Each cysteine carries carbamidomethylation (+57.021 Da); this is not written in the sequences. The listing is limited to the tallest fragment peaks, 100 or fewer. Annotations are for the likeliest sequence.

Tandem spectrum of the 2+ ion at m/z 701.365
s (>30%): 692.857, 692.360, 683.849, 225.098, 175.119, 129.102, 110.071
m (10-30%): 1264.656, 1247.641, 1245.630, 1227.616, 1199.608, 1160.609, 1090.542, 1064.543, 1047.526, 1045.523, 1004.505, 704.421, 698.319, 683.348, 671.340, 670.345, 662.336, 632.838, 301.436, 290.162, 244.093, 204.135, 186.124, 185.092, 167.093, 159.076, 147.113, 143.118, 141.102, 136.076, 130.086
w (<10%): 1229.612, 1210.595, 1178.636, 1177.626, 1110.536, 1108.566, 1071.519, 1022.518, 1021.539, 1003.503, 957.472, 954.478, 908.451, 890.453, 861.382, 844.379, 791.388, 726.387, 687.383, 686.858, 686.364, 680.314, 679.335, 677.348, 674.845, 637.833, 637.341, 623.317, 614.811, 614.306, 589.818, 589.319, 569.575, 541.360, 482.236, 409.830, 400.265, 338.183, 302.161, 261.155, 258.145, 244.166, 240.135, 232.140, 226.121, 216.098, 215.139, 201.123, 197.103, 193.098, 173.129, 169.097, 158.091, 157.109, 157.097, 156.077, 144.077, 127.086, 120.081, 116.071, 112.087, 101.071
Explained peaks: 175.119: y1 +R; 541.360: y4 +PLR; 704.421: y5 +Y; 1064.543: y9; 1177.626: y10 +L; 589.319: y10++; 1264.656: y11 +S; 632.838: y11++; 225.098: b2 +HS; 338.183: b3 +L; 482.236: b5 +GS; 698.319: b7 +SE; 861.382: b8 +Y; 1071.519: b10 +PL; 1227.616: b11 +R; 614.306: b11++; 157.109: y1-H2O; 158.091: y1-NH3; 687.383: y5-NH3; 1047.526: y9-NH3; 1160.609: y10-NH3; 1247.641: y11-NH3; 1210.595: b11-NH3; 197.103: a2; 692.360: parent-H2O++; 692.857: parent-NH3++; 173.129: SL-CO internal; 201.123: SL internal; 240.135: SLG-H2O internal; 258.145: SLG internal; 110.071: immonium H; 112.087: immonium R-NH3; 136.076: immonium Y; 589.818: y10++ iso1; 614.811: b11++ iso1; 1178.636: y10 iso1
Interpretation: HSLGSSEYPLRR (confidence 99%)
Molecular formula: C60H96N20O19
Monoisotopic mass: 1400.7161 Da
Intensity explained: 54%
Source protein: Galactokinase 1 (GALK1, F7DHW2)
Observed mass: 1400.715 Da

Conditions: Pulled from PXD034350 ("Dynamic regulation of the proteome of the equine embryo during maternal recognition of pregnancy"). The sample was obtained from Equus caballus. Experimental condition: material: embryo (conceptus). Proteins were proteolysed with trypsin. The instrument was Q Exactive HF, and the fragmentation method was HCD.